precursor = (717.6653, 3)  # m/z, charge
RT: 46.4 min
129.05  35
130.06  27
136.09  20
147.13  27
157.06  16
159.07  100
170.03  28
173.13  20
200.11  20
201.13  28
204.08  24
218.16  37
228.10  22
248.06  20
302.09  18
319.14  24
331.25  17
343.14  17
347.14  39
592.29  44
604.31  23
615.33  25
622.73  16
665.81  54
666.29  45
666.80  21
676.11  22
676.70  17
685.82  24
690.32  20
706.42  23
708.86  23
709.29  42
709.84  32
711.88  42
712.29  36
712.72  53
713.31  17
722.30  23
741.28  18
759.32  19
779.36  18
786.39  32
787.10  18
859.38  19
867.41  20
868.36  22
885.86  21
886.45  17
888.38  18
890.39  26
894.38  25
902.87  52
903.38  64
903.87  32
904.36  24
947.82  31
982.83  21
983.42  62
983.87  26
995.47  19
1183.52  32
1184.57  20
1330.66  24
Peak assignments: 129.05 y1-H2O, 147.13 y1, 159.07 imm(W), 200.11 y2-H2O, 201.13 y2-NH3, 218.16 y2, 319.14 a2, 331.25 y3, 347.14 b2, 592.29 y12²⁺, 615.33 y7, 665.81 y13²⁺, 690.32 b5-H2O, 711.88 parent-H2O³⁺, 722.30 y14²⁺, 779.36 y15²⁺, 859.38 y16²⁺, 867.41 y9, 903.38 y17²⁺, 983.42 y18²⁺, 995.47 y10, 1183.52 y12, 1184.57 y12 iso1, 1330.66 y13
Shortlist: {"WC(cam)SC(cam)NIFSTQDHAAAAIAK": 0.99}
PTMs: carbamidomethylation on C2 and carbamidomethylation on C4 | Elemental formula: C92H139N27O29S2 | Cleavages seen: 13 of 18 | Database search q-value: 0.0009 | Measured neutral mass: 2149.974 Da | Order not shown by the fragments: S8-T9, D11-H12

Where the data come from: Enzyme used for proteolysis: trypsin. Acquisition: HCD on Orbitrap Fusion. Fragments were measured at unit resolution, so match them within 0.5 m/z.